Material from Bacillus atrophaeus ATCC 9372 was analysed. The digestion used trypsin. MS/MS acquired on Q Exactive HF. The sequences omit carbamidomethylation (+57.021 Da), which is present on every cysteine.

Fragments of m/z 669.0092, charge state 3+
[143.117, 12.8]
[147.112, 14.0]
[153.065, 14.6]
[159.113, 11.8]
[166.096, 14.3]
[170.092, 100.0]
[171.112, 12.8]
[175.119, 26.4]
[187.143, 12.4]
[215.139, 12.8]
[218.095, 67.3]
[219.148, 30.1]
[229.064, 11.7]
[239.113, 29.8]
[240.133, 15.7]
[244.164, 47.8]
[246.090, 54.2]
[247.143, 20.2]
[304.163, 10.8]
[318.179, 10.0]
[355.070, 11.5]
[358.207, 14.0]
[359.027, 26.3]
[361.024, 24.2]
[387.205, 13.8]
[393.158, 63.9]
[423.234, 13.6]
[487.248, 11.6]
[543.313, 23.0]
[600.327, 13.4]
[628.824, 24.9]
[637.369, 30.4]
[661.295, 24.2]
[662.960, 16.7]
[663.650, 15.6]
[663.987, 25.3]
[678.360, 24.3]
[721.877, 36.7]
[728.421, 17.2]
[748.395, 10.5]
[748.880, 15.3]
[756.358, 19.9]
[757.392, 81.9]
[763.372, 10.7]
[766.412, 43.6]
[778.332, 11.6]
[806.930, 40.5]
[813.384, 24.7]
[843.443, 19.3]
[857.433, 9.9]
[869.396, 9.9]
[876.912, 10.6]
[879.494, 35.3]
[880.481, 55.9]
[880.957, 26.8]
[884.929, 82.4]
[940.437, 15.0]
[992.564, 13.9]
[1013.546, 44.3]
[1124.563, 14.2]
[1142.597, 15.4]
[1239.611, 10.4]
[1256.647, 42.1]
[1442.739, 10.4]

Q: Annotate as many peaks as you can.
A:
| m/z | ion |
|---|---|
| 147.112 | y1 +K |
| 244.164 | y2 +P |
| 358.207 | y3 +N |
| 487.248 | y4 +E |
| 600.327 | y5 +L |
| 728.421 | y6 +K |
| 843.443 | y7 +D |
| 1013.546 | y9 +GL |
| 1142.597 | y10 +E |
| 1256.647 | y11 +N |
| 628.824 | y11 2+ |
| 678.360 | y12 2+ +V |
| 1442.739 | y13 +S |
| 721.877 | y13 2+ |
| 757.392 | y14 2+ +A |
| 806.930 | y15 2+ +V |
| 246.090 | b2 +NM |
| 393.158 | b3 +F |
| 1239.611 | y11-NH3 |
| 748.395 | y14-H2O 2+ |
| 748.880 | y14-NH3 2+ |
| 229.064 | b2-NH3 |
| 218.095 | a2 |
| 143.117 | int. VA-CO |
| 171.112 | int. VA |
| 219.148 | int. FV-CO |
| 247.143 | int. FV |
| 318.179 | int. FVA |

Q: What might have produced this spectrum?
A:
* NMFVASVNEGLDKLENPK, firm
Apparently also in the isolation window: ERAVNGEGPTLIETLTFR, 3+, precursor 668.36. Ions: y1 175.119, y3 423.234, b7 756.358, b8 813.384, y7 879.494, b11 1124.563